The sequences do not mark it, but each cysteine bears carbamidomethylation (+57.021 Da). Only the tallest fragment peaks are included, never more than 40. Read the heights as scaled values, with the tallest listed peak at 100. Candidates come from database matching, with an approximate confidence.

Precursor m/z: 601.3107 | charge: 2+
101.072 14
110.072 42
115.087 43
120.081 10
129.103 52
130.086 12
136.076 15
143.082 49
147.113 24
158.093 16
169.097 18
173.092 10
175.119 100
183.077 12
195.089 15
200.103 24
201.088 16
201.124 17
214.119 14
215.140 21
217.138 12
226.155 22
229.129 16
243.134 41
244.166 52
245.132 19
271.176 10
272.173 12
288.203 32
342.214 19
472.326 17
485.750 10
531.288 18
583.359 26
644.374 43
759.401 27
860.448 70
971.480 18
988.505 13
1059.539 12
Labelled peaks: y1+ (175.119) | y2+ (288.203) | y4+ (531.288) | y5+ (644.374) | y6+ (759.401) | y7+ (860.448) | y8+ (988.505) | y9+ (1059.539) | b2+ (143.082) | b3+ (214.119) | y1-NH3+ (158.093) | y2-NH3+ (271.176) | y8-NH3+ (971.480) | y8-H2O++ (485.750) | a2+ (115.087) | internal-AQ (200.103) | internal-EL-CO (215.140) | internal-EL (243.134) | imm Q (101.072)
Assignment: AAAQTDLNELR
Confidence in the match: 0.99
Chemical formula: C49H84N16O19 | Share of listed intensity explained: 57% | Bond coverage: 8 of 10 | Species: Neurospora crassa

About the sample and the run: The biological source of the sample is Neurospora crassa. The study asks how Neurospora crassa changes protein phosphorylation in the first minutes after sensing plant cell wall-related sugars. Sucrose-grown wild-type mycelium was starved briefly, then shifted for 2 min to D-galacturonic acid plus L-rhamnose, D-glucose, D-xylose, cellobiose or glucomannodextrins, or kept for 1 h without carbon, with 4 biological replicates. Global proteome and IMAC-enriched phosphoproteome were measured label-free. The sample: strain: FGSC 2489; genotype: wild type; medium: Vogel's salts, pre-grown on 2% sucrose; treatment: D-galacturonic acid + L-rhamnose; dose: 1 mM each; time: 2 minute. The digest was prepared with trypsin. The experiment used Q Exactive as its mass spectrometer.